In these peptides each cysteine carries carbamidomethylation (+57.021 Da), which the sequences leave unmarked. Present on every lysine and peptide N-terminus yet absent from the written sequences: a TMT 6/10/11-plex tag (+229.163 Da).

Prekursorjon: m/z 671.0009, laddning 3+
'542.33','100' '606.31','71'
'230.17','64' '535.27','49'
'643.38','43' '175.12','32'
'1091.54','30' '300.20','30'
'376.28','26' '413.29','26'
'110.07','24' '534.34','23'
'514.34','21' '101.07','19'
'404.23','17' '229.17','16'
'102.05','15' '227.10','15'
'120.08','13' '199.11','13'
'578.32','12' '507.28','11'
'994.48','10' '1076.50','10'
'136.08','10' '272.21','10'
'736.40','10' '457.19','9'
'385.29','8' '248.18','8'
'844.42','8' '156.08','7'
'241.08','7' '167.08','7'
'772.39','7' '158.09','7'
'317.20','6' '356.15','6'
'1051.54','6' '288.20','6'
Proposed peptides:
- SLDTESLQEM[+15.9949]ISEQR - 60%
Explained peaks: 101.07 imm(Q); 102.05 imm(E); 158.09 y1-NH3; 175.12 y1; 230.17 tag ion; 317.20 b1; 844.42 b6-H2O

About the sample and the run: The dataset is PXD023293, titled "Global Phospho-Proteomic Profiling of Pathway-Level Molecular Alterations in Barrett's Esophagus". Sample from Homo sapiens. Sample details: material: esophageal biopsy; multiplexed: Barrett's esophagus, paired adjacent normal and non-Barrett's control biopsies. Proteolysis: trypsin. Note that the instrument was Q Exactive HF-X. Fragment peaks have been charge-reduced to 1+ wherever their charge could be determined.